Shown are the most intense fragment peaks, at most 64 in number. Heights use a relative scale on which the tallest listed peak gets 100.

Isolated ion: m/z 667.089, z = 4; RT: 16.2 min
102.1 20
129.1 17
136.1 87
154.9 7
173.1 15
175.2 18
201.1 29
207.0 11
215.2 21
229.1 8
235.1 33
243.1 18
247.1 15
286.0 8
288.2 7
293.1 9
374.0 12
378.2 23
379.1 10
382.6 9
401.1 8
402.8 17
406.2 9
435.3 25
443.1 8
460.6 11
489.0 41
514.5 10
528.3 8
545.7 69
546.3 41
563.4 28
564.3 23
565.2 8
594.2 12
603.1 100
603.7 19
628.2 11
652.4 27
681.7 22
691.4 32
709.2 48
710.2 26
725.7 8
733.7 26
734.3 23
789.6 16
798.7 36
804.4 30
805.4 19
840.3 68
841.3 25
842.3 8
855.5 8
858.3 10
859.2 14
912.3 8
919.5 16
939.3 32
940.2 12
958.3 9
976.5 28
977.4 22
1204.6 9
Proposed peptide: EAEPHYMVLEYVDLGDLKQFLR (99%)
Chemical formula: C122H185N29O36S
Monoisotopic mass: 2664.3258 Da
Matched intensity: 63%
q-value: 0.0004
Precursor neutral mass: 2664.327 Da
Residues the ladder does not order: E1-A2, E3-M7, V8-L9
Peak assignments:
mz,ion
102.1,a1
136.1,Y immonium
173.1,a2
175.2,y1
201.1,b2
288.2,y2
402.8,y6 2+
435.3,y3
489.0,y8 2+
545.7,y9 2+
546.3,y4-NH3 or b5-H2O
563.4,y4
603.1,y10 2+
652.4,y11 2+
681.7,b11 2+
691.4,y5
734.3,y12 2+
798.7,y13 2+
804.4,y6
805.4,y6 M+1
840.3,b7-H2O or y21-H2O 3+
858.3,b7
919.5,y7
939.3,b8-H2O
940.2,b8-H2O M+1
976.5,y8
977.4,y8 M+1
1204.6,y10

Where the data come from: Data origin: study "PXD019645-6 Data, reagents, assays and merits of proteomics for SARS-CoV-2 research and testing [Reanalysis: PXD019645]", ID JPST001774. The protease here was trypsin. Instrument: Orbitrap Fusion Lumos. Expect fragment mass errors of up to 0.5 m/z.